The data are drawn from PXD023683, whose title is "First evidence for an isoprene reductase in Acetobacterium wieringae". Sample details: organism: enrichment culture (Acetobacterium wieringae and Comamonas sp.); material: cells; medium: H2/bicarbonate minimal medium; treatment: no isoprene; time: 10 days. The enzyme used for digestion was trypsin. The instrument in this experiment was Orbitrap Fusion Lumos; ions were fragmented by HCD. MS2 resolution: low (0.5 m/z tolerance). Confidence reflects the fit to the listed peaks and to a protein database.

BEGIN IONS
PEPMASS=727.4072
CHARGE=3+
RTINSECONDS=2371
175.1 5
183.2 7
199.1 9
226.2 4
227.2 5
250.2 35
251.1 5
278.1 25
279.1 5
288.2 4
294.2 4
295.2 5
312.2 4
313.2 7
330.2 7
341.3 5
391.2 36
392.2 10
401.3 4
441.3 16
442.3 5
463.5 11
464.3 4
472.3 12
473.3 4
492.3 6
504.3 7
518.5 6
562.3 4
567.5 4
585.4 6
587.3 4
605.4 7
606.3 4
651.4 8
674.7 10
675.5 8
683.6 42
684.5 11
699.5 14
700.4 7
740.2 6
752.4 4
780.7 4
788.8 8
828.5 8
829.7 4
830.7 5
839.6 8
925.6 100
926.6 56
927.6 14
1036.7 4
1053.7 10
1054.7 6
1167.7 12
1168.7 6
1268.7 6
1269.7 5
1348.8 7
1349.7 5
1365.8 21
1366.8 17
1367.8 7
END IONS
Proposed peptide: NYILTPLPTNQPENIALIR - 99%
Modified residues: none
Chemical formula: C99H162N26O29
Explained intensity: 75%
Cleavages seen: 17 of 18
Order not fixed by the main ion series: N1-Y2
Peak labels:
- y1, 175.1
- a2, 250.2
- b2, 278.1
- y2, 288.2
- b3, 391.2
- b3 13C, 392.2
- y3, 401.3
- y8++, 463.5
- y4, 472.3
- y4 13C, 473.3
- b4, 504.3
- y9-H2O++, 518.5
- y5-H2O, 567.5
- y5, 585.4
- b5-H2O, 587.3
- b5, 605.4
- y12-H2O++ or y12-NH3++, 674.7
- y12++, 683.6
- y6, 699.5
- y6 13C, 700.4
- y13++, 740.2
- y14++, 788.8
- y7, 828.5
- y7 13C, 829.7
- y8, 925.6
- y8 13C, 926.6
- y9, 1053.7
- y9 13C, 1054.7
- y10, 1167.7
- y10 13C, 1168.7
- y11, 1268.7
- y11 13C, 1269.7
- y12-NH3, 1348.8
- y12-NH3 13C, 1349.7
- y12, 1365.8
- y12 13C, 1366.8